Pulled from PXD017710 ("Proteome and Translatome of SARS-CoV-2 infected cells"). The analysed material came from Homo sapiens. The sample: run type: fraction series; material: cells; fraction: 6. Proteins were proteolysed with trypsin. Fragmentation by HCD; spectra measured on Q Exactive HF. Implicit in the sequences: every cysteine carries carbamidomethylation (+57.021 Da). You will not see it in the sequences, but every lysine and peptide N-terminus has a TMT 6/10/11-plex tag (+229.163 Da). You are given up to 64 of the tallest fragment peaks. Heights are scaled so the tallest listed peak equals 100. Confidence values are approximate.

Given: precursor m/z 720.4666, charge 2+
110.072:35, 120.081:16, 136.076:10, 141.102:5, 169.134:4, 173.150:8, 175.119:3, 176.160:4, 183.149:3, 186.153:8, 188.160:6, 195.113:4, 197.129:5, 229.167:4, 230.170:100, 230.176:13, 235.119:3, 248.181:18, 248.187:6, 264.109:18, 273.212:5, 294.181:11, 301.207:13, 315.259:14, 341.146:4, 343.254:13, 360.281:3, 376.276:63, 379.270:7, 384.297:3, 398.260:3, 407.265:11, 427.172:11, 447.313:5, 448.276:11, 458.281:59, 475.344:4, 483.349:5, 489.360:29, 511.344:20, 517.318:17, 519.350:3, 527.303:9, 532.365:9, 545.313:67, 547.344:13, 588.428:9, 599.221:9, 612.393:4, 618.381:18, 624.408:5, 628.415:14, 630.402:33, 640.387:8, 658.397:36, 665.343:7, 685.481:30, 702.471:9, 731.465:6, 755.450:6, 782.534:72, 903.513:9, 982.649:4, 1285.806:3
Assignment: LDSLPPVIK
Confidence in the match: 99%
Modifications: only the fixed ones
Formula: C62[13C]8H120N12[15N]2O17
Precursor error: +1.5 ppm
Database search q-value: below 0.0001
Taxon: Homo sapiens
Observed mass: 1438.919 Da
Residues whose order the peaks leave open: none
Peak assignments:
mz,ion
169.134,internal-PV-28
195.113,internal-PP
197.129,internal-PV
230.170,intact tag
294.181,internal-PPV
315.259,a1
343.254,b1
376.276,y1
407.265,internal-LPPV
458.281,b2
489.360,y2
517.318,a3
527.303,b3-18
545.313,b3
588.428,y3
630.402,a4
640.387,b4-18
658.397,b4
685.481,y4
755.450,b5
782.534,y5
982.649,y7